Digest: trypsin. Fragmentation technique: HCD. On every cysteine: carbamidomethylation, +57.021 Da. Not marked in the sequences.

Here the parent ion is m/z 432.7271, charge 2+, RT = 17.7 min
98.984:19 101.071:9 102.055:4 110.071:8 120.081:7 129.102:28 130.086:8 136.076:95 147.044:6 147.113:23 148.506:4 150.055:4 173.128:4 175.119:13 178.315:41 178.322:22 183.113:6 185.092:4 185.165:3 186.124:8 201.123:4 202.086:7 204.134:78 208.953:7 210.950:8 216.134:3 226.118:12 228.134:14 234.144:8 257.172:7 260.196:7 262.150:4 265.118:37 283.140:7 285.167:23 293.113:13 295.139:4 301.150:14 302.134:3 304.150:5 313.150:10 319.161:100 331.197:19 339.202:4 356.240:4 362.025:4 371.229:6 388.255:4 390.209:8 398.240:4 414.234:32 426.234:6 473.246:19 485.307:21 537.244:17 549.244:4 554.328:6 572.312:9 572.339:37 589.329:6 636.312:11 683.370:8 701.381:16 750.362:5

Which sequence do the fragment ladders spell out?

The precursor sits at m/z 432.7271 with charge 2+, so the neutral mass is 863.440 Da.

y fragments, read from the C-terminus, starting with one water and one proton (19.018):
y1 147.113: +128.095 = K
y2 260.196: +113.083 = L/I
y3 388.255: +128.059 = Q
y4 485.307: +97.052 = P
y5 572.339: +87.032 = S
y6 701.381: +129.042 = E
The last y ion falls 163.07 short of MH+, which corresponds to Y

Matched peptide: YESPQIK. Calculated mass: 863.439 Da. The steps do not tell L from I, so the letters chosen there are not shown by the ladders.

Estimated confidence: 0.99
Ions assigned:
101.071: imm. Q
102.055: imm. E
129.102: y1-H2O
130.086: y1-NH3
136.076: imm. Y
147.113: y1
260.196: y2
265.118: a2
293.113: b2
295.139: internal SPQ-H2O
313.150: internal SPQ
339.202: internal PQI
371.229: y3-NH3
388.255: y3
426.234: internal SPQI
485.307: y4
554.328: y5-H2O
572.339: y5
683.370: y6-H2O
701.381: y6